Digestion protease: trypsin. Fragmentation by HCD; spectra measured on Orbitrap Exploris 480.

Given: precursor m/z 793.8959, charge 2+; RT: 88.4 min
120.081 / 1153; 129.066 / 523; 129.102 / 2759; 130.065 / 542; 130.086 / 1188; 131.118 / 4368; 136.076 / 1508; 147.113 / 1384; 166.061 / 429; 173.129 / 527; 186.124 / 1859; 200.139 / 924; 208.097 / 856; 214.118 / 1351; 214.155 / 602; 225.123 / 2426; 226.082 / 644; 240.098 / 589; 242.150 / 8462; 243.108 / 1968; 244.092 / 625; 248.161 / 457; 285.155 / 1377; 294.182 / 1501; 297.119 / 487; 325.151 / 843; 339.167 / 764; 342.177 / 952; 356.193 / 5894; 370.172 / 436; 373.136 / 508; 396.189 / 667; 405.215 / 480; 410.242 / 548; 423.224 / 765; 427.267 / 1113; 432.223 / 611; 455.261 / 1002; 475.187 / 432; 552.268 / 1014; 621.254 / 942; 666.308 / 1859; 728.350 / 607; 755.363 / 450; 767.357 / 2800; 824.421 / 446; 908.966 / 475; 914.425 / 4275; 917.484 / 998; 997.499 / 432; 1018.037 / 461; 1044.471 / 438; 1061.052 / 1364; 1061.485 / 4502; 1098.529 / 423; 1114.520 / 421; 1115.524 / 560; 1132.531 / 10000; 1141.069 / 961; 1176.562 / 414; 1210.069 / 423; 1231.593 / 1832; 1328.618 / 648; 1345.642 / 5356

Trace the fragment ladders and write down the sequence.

The precursor ion (m/z 793.8959, charge 2+) has a neutral mass of 1585.777 Da.

y series, read from the C-terminus, beginning at water plus a proton (19.018):
y1 147.113: +128.095 = K
y2 294.182: +147.069 = F
y3 423.224: +129.042 = E
y4 552.268: +129.044 = E
y5 666.308: +114.040 = N
y6 767.357: +101.049 = T
y7 914.425: +147.068 = F
y8 1061.485: +147.060 = F
y9 1132.531: +71.046 = A
y10 1231.593: +99.062 = V
y11 1345.642: +114.049 = N
Last y ion to MH+: 241.14 = a gap that fits L/I + Q (order open)

b series (read from the N-terminus; start 1.007, a proton):
b2 242.150: +241.143 = a gap that fits L/I + Q (order open)
b3 356.193: +114.043 = N
b4 455.261: +99.068 = V

From these steps alone: (241.143 Da)NVAFFTNEEFK.

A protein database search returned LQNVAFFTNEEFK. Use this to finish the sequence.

LQ accounts for the 241.143 gap (calc. 241.143).
Calculated mass 1585.778 Da; observed 1585.777 Da.

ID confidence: 0.99
Assigned peaks: [(120.081, "F immonium"), (129.102, "y_1-H2O"), (130.086, "y_1-NH3"), (147.113, "y_1"), (186.124, "int NV-CO"), (214.118, "int NV"), (214.155, "a_2"), (225.123, "b_2-NH3"), (226.082, "int NE-H2O"), (242.150, "b_2"), (243.108, "int QN"), (244.092, "int NE"), (285.155, "int NVA"), (294.182, "y_2"), (339.167, "b_3-NH3"), (342.177, "int QNV"), (356.193, "b_3"), (373.136, "int NEE"), (396.189, "int FFT"), (405.215, "y_3-H2O"), (423.224, "y_3"), (427.267, "a_4"), (432.223, "int NVAF"), (455.261, "b_4"), (552.268, "y_4"), (666.308, "y_5"), (728.350, "y_12-H2O²⁺"), (767.357, "y_6"), (914.425, "y_7"), (1044.471, "y_8-NH3"), (1061.485, "y_8"), (1114.520, "y_9-H2O"), (1115.524, "y_9-H2O iso1"), (1132.531, "y_9"), (1231.593, "y_10"), (1328.618, "y_11-NH3"), (1345.642, "y_11")]